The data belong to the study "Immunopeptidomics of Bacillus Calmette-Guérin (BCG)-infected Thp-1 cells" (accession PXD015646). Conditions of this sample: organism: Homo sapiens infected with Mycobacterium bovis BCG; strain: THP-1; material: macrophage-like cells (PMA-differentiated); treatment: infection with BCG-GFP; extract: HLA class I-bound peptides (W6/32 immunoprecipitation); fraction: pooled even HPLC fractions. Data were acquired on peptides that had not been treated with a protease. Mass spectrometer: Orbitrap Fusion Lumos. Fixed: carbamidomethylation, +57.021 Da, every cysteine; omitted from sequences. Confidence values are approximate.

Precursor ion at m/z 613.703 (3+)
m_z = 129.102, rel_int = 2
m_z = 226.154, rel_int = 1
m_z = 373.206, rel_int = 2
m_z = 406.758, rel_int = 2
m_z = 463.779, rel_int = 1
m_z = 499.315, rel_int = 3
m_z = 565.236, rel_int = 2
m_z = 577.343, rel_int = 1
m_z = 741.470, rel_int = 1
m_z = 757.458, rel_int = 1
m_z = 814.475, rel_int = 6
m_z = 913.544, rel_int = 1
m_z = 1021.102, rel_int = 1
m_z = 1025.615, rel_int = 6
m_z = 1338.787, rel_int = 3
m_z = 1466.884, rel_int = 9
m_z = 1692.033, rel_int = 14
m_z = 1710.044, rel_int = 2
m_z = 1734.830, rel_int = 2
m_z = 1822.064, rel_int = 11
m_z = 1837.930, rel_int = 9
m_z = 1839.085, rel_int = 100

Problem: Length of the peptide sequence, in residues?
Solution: The peptide is 18 residues long.

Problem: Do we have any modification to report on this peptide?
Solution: No reportable modification.

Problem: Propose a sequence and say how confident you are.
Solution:
* KVRGTAKANVGAGKKPKE (99%)

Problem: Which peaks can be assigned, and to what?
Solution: 1839.085 is parent | 1692.033 is b17 | 1466.884 is b15 | 1025.615 is b10 | 814.475 is y8 | 1338.787 is b14 | 373.206 is y3 | 406.758 is b8++ | 577.343 is b12++ | 463.779 is b9++ | 757.458 is y7 | 741.470 is b7 | 913.544 is y9

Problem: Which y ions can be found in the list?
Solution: y3, y7, y8 and y9.

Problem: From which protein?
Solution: Small ribosomal subunit protein eS24 (RPS24, P62847, Homo sapiens), residues 116 to 133.

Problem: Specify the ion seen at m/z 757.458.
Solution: The ion y7 gives the peak at m/z 757.458; it corresponds to the last 7 residues (AGKKPKE), charge 1+.

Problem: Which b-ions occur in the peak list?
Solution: b7, b8, b9, b10, b12, b14, b15 and b17.